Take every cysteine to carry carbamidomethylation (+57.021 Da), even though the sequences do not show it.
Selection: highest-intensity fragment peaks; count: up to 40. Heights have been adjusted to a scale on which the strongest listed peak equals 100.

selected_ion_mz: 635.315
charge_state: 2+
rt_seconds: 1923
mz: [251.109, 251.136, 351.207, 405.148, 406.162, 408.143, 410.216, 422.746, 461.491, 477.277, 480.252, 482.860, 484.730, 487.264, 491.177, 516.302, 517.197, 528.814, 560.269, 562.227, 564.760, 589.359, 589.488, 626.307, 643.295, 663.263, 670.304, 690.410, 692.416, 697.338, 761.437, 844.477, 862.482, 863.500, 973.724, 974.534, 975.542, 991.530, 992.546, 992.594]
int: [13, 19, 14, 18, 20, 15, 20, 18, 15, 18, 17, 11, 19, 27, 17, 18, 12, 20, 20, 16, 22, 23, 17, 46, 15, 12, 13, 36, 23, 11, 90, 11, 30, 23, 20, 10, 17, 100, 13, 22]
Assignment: DYETATLSEIK
Certainty: almost certain
Backbone bonds with an ion: 5 of 10 | Protein: Alpha-actinin-1 (ACTN1, P12814) | Position in protein: 421-431 | Protein's organism: Homo sapiens | Measured neutral mass: 1268.615 Da | Residues the ladder does not order: D1-Y2, L7-K11
Labelled peaks:
b3: 408.143
y8-18^2: 422.746
y9-18^2: 487.264
b4-18: 491.177
y5: 589.359
precursor-18^2: 626.307
b6-18: 663.263
y6: 690.410
y7: 761.437
y8-18: 844.477
y8: 862.482
y9: 991.530

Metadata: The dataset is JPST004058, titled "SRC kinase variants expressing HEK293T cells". The origin of the sample is Homo sapiens. Protease: trypsin.